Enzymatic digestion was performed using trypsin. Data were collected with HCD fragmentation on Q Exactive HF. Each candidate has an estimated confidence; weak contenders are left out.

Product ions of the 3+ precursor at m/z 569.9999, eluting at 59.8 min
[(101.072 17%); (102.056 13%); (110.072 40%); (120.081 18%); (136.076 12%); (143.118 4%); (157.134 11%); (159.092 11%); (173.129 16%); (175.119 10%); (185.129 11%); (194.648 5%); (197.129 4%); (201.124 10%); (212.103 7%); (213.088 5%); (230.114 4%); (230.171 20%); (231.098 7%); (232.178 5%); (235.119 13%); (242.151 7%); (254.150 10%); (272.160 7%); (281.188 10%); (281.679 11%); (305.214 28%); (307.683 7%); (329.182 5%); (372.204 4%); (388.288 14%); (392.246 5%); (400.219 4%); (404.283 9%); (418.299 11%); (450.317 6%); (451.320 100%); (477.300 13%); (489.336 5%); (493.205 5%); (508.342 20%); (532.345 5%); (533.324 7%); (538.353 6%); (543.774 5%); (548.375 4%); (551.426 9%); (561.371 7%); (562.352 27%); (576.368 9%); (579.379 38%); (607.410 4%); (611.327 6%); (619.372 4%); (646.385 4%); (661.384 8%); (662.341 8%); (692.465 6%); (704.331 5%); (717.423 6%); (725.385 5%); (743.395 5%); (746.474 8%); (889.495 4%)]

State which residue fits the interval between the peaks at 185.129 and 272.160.
The separation is 87.031, consistent with serine (S) at residue mass 87.032.

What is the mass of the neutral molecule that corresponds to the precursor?
With 1.00728 as the proton mass, (m/z − 1.00728) × 3 = 1706.978 Da.

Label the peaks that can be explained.
- 451.320: y(1) +K[TMTpro]
- 579.379: y(2) +Q
- 692.465: y(3) +L
- 185.129: b(2) +IA
- 272.160: b(3) +S
- 743.395: b(7)
- 561.371: y(2)-H2O
- 562.352: y(2)-NH3
- 281.679: y(2)-NH3 2+
- 254.150: b(3)-H2O
- 725.385: b(7)-H2O
- 157.134: a(2)
- 329.182: internal-SLQ
- 400.219: internal-ASLQ
- 101.072: Q immonium
- 102.056: E immonium
- 305.214: whole tag

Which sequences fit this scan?
#1 IASLQTEVSSLQK[TMTpro], probability 99%